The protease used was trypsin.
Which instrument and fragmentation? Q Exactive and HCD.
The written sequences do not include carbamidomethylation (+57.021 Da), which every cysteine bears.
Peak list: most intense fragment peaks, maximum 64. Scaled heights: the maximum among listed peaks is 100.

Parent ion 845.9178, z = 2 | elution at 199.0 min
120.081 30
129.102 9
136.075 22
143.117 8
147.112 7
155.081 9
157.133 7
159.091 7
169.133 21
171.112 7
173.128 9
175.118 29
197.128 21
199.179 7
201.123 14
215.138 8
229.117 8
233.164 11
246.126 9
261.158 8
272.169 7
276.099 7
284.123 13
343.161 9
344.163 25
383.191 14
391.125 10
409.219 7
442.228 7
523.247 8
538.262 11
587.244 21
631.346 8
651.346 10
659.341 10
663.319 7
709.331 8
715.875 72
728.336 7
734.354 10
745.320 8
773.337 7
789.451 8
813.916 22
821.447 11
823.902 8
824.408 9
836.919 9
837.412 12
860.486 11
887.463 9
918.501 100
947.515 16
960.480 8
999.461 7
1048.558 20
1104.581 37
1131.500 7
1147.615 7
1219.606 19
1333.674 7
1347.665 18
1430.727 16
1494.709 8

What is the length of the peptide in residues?
Residue count: 14.

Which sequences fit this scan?
PVM(ox)QDWPGLIEAYR
Certainty: almost certain

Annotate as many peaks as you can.
y1 at 175.12, y3 at 409.22, y4 at 538.26, y5 at 651.35, y7 at 821.45, y8 at 918.50, y9 at 1104.58, y10 at 1219.61, y11 at 1347.67, y12 at 1494.71, b2 at 197.13, b3 at 344.16, b5 at 587.24, b5-CH4SO at 523.25, b6-CH4SO at 709.33, a2 at 169.13, p-CH4SO^2 at 813.92, int. GL-CO at 143.12, int. PG at 155.08, int. GL at 171.11, int. M(ox)Q at 276.10, int. M(ox)QD at 391.13, immonium Y at 136.08, immonium W at 159.09

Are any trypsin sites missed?
There are none.

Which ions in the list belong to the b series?
b2, b3 and b5.

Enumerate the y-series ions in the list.
y1, y3, y4, y5, y7, y8, y9, y10, y11 and y12.

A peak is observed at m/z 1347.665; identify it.
mz=1347.665; ion=y11; description=the last 11 residues (QDWPGLIEAYR), charge 1+